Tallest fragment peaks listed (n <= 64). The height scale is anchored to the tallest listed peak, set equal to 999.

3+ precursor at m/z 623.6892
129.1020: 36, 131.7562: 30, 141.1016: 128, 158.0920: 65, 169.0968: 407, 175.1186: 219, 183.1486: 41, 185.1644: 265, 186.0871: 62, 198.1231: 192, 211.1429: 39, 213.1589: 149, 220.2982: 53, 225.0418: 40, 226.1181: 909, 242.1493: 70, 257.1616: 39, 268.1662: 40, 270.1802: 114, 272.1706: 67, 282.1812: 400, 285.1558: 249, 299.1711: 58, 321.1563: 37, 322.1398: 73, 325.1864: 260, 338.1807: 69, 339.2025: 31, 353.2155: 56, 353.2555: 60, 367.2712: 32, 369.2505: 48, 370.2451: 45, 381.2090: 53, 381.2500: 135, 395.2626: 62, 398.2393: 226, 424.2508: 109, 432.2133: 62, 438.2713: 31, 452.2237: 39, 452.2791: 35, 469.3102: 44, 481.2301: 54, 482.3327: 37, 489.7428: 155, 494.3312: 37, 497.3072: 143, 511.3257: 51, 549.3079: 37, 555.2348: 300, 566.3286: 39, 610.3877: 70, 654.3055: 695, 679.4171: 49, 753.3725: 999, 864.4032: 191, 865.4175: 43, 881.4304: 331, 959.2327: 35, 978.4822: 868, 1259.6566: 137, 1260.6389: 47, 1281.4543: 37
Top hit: VLQGVLPALPQVVCNYR (prob. 0.99)
Elemental formula: C85H141N23O22S | Theoretical neutral mass: 1868.0342 Da | Error: +6.2 ppm | Residues the ladder does not order: V1-L2, Q3-G4, P7-L9
Fragment matches:
| m/z | ion |
|---|---|
| 175.1186 | y1 |
| 338.1807 | y2 |
| 452.2237 | y3 |
| 555.2348 | y4 |
| 654.3055 | y5 |
| 753.3725 | y6 |
| 881.4304 | y7 |
| 978.4822 | y8 |
| 489.7428 | y8^2 |
| 1259.6566 | y11 |
| 213.1589 | b2 |
| 398.2393 | b4 |
| 497.3072 | b5 |
| 610.3877 | b6 |
| 158.0920 | y1-NH3 |
| 321.1563 | y2-NH3 |
| 864.4032 | y7-NH3 |
| 481.2301 | y8-NH3^2 |
| 381.2090 | b4-NH3 |
| 185.1644 | a2 |
| 370.2451 | a4 |
| 469.3102 | a5 |
| 141.1016 | internal-PA-CO |
| 169.0968 | internal-PA |
| 183.1486 | internal-LP-CO |
| 186.0871 | internal-QG |
| 198.1231 | internal-PQ-CO |
| 211.1429 | internal-LP |
| 226.1181 | internal-PQ |
| 242.1493 | internal-LQ |
| 270.1802 | internal-GVL |
| 282.1812 | internal-LPA |
| 285.1558 | internal-QGV |
| 299.1711 | internal-LQG |
| 325.1864 | internal-PQV |
| 339.2025 | internal-LPQ |
| 381.2500 | internal-VLPA |
| 395.2626 | internal-LPAL |
| 438.2713 | internal-LPQV |

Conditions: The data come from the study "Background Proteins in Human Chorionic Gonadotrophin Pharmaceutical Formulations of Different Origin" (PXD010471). Sampled organism(s): Homo sapiens. The proteins were cleaved with trypsin. Mass spectrometer: Q Exactive. Fragmentation method: HCD.